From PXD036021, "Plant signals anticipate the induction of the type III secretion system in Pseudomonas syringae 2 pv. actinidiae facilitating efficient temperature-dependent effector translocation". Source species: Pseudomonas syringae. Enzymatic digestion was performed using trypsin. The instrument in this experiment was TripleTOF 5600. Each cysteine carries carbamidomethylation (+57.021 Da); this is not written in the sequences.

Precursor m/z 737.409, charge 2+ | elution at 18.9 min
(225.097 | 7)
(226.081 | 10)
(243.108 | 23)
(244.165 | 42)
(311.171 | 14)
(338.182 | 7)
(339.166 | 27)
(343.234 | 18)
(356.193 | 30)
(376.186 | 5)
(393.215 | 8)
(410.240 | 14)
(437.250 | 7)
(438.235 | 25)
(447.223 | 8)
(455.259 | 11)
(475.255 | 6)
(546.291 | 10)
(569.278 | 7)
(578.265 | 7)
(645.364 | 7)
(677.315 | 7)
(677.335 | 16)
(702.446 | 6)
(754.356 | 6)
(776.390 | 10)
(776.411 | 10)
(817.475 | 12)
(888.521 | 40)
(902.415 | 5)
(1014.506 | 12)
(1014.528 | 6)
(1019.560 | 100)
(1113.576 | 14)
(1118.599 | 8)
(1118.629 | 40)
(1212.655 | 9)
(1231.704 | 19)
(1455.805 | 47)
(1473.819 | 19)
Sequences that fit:
1. QNLVMADFLVVPK (0.99)
PTMs: none
Theoretical neutral mass: 1472.8061 Da
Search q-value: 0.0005
Peaks accounted for: b2-H2O at 225.097; b2-NH3 at 226.081; b2 at 243.108; y2 at 244.165; b3-H2O at 338.182; b3-NH3 at 339.166; y3 at 343.234; b3 at 356.193; DFL internal at 376.186; b4-H2O at 437.250; b4-NH3 at 438.235; ADFL internal at 447.223; b4 at 455.259; DFLV internal at 475.255; b5-NH3 at 569.278; y6 at 702.446; b7-H2O at 754.356; y7 at 817.475; y8 at 888.521; b8-NH3 at 902.415; b9-H2O at 1014.506; y9 at 1019.560; b10-H2O at 1113.576; y10 at 1118.629; b11-H2O at 1212.655; y11 at 1231.704; precursor at 1473.819